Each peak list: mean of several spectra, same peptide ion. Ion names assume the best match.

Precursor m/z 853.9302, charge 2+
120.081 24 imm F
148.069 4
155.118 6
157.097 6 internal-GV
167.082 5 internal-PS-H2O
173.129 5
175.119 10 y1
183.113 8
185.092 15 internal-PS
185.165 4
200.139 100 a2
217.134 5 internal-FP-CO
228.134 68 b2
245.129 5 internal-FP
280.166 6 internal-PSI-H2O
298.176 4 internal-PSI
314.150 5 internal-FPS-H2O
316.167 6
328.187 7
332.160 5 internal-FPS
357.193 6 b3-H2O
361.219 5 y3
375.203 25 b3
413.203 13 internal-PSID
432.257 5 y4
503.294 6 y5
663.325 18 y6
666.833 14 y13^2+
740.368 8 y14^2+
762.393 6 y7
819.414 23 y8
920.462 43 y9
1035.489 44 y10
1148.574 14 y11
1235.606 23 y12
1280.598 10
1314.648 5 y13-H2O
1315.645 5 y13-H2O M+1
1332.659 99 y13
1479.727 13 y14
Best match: NIFPSIDTGVC[Carbamidomethyl]AASVR (very strong, 99%)
PTMs: carbamidomethylation on C11; Monoisotopic mass: 1705.8458 Da; Matched intensity: 93%; Bond coverage: 13 of 15; Source protein: Thiol peroxidase (tpx, P0A862); Taxon: Escherichia coli; Stretches of unproven order: N1-I2, S14-V15

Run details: The material is from Escherichia coli. Method used for fragmentation: HCD.